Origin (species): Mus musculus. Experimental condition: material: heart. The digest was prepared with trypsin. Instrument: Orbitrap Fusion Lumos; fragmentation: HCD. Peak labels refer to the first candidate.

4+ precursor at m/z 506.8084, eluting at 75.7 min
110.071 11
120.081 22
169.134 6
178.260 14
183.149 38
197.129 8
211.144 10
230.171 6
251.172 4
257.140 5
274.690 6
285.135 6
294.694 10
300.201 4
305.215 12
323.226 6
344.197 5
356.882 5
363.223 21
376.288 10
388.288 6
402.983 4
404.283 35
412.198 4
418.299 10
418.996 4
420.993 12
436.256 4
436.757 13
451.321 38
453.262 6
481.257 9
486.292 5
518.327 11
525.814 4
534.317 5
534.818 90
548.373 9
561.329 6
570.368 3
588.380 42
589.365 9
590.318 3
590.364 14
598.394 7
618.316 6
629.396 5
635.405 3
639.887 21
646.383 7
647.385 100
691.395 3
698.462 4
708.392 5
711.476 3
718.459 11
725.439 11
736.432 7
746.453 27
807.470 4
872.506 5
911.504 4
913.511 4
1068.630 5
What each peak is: 647.385 (b3), 534.818 (y6^2+), 588.380 (y2), 451.321 (y1), 183.149 (int. PI-28), 404.283 (b1), 746.453 (b4), 120.081 (imm(F)), 363.223 (y3^2+), 639.887 (y8^2+), 590.364 (b2), 436.757 (y4^2+), 305.215 (tag ion), 725.439 (y3), 718.459 (a4), 110.071 (imm(H)), 211.144 (int. PI), 294.694 (y2^2+), 376.288 (a1), 481.257 (int. PVFH), 197.129 (int. VP), 169.134 (int. VP-28), 285.135 (int. FH), 618.316 (int. PVFHH), 872.506 (y4), 486.292 (y5^2+), 356.882 (y6^3+), 344.197 (int. PVF), 1068.630 (y6), 257.140 (int. FH-28), 691.395 (int. PIPVFH), 570.368 (y2-18)
Putative IDs:
* (tmtpro)-VWGVPIPVFHHK(tmtpro) [99%]
Bond coverage: 10 of 11
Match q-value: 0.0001
Protein's organism: Mus musculus
Measured neutral mass: 2023.204 Da